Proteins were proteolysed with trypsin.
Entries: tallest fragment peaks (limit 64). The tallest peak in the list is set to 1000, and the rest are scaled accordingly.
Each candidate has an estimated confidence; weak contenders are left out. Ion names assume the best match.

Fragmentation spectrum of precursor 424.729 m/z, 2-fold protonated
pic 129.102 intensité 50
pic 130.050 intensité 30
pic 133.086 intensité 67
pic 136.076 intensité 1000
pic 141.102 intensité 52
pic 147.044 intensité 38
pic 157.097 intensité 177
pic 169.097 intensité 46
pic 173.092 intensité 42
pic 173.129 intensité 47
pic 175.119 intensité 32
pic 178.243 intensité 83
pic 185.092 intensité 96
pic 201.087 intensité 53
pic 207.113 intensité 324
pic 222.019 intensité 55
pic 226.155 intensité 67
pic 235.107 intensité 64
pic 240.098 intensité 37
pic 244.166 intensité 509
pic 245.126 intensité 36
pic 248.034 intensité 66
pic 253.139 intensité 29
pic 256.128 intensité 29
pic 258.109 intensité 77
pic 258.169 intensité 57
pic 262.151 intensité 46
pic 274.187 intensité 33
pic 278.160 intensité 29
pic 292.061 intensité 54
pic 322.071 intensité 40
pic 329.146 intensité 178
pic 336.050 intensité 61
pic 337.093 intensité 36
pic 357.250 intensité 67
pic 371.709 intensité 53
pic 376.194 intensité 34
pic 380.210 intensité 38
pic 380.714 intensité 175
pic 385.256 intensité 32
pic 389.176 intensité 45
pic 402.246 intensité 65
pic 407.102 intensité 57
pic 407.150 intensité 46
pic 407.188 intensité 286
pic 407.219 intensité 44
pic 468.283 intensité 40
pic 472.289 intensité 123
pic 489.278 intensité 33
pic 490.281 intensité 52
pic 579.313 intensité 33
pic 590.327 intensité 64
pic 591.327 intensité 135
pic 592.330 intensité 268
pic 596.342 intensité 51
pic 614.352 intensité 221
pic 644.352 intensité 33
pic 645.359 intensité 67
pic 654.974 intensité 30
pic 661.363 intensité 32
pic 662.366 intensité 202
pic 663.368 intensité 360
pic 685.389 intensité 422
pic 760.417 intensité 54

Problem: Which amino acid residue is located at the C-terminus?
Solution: Lysine, i.e. K.

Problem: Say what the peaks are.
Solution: y(1)-H2O = 129.10, Imm-Y = 136.08, a(2) = 207.11, y(2)-H2O = 226.16, b(2) = 235.11, y(2) = 244.17, internal AEQ = 329.15, y(3) = 357.25, y(4)-NH3 = 468.28, y(5)-H2O = 596.34, y(5) = 614.35, y(6) = 685.39

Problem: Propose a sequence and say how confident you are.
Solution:
1) YAEQLPK, 90%

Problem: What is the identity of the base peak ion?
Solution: That's Imm-Y at m/z 136.076, in other words the immonium ion of tyrosine.